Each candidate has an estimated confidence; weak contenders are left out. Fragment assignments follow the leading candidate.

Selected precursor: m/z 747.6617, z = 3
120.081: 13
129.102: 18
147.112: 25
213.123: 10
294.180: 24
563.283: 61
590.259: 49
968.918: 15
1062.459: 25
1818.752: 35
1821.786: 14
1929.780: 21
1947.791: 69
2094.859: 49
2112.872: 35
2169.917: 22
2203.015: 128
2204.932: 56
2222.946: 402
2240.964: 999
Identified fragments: none made
Proposed peptide: not identified
Precursor neutral mass: 2239.963 Da

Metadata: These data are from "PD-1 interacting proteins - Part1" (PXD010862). The sample material stems from Mus musculus. The sample: material: CD4+ effector T cells; extract: Strep-Tactin affinity purification of PD-1 complexes. Proteins were digested with trypsin. Source instrument: Orbitrap Fusion Lumos. Fragment m/z values are singly charged equivalents where a charge could be assigned, and as recorded otherwise.